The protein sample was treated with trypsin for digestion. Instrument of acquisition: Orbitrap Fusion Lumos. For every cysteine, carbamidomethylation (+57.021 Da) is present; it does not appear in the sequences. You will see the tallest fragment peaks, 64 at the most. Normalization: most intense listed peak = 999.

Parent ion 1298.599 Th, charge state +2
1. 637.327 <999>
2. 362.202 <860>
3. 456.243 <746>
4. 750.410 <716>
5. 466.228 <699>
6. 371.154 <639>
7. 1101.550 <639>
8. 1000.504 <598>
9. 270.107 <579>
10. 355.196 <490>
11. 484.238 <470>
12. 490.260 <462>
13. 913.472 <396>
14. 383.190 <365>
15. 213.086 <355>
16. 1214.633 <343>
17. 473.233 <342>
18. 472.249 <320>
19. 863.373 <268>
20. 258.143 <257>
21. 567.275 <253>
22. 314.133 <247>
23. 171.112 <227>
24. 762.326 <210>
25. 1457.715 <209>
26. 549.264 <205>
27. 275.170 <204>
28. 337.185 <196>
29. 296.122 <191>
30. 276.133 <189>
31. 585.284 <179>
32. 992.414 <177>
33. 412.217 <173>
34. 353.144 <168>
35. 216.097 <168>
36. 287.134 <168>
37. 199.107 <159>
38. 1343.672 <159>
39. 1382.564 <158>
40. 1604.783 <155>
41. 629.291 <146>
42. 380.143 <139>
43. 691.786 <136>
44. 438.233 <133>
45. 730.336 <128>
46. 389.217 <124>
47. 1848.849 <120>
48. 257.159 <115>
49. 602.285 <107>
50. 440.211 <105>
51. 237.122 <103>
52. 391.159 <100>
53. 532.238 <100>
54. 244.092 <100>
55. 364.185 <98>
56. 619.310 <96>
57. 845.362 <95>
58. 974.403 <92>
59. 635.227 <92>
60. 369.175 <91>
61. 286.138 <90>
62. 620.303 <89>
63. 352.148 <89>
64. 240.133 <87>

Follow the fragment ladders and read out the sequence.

At charge 2+, a precursor m/z of 1298.599 gives a neutral mass of 2595.183 Da.

y ions: C-terminus first, starting mass water plus a proton (19.018):
y2 275.170: +256.152 = a gap that fits K + Q (order open)
y3 362.202: +87.032 = S
y4 490.260: +128.058 = Q
y5 637.327: +147.067 = F
y6 750.410: +113.083 = L/I
y7 913.472: +163.062 = Y
y8 1000.504: +87.032 = S
y9 1101.550: +101.046 = T
y10 1214.633: +113.083 = L/I
y11 1343.672: +129.039 = E
y12 1457.715: +114.043 = N
y13 1604.783: +147.068 = F
y15 1848.849: +244.066 = a gap that fits D + E (order open)
Going from the last y ion to the whole peptide (MH+): 747.34 = an unassigned stretch

The b ladder begins at 1.007 (a proton) and is read from the N-terminus:
b2 199.107: +198.100 = a gap that fits P + T (order open)
b3 314.133: +115.026 = D
b4 371.154: +57.021 = G
b5 484.238: +113.084 = L/I
b6 585.284: +101.046 = T
b8 863.373: +278.089 = a gap that fits D + Y, or F + M, or M + M(+15.99) (order open)
b9 992.414: +129.041 = E
b ion 1382.564: +390.150 = an unassigned stretch

Given the precursor mass, the b ion at 585.284 and the y ion at 1848.849 break bonds that are 163.06 apart: Y
Given the precursor mass, the b ion at 863.373 and the y ion at 1848.849 break bonds that are 115.02 apart: D

The steps fix [gap 198.100]DGLTYDEFNELTSYLFQS[gap 256.152], where a mass stands for residues that they leave open. Each L may be isoleucine.

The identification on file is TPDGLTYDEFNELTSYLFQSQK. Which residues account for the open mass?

The gap of 198.100 is TP, calculated 198.100.
The gap of 256.152 is QK, calculated 256.154.
Calculated mass 2595.202 Da; observed 2595.183 Da.

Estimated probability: 0.99
Fragment ions:
mz,ion
171.11,a2
199.11,b2
213.09,PD internal
216.10,QS internal
244.09,NE internal
257.16,y2-H2O
258.14,y2-NH3
270.11,PDG internal
275.17,y2
276.13,FQ internal
286.14,a3
296.12,b3-H2O
314.13,b3
352.15,TSY internal
353.14,b4-H2O
362.20,y3
364.19,SYL internal
371.15,b4
380.14,TYD internal
383.19,PDGL internal
389.22,LFQ internal
391.16,EFN internal
456.24,a5
466.23,b5-H2O
472.25,y4-H2O
473.23,y4-NH3
484.24,b5
490.26,y4
567.28,b6-H2O
585.28,b6
619.31,y5-H2O
620.30,y5-NH3
637.33,y5
730.34,b7-H2O
750.41,y6
845.36,b8-H2O
863.37,b8
913.47,y7
974.40,b9-H2O
992.41,b9
1000.50,y8
1101.55,y9
1214.63,y10
1343.67,y11
1382.56,b12
1457.72,y12
1604.78,y13
1848.85,y15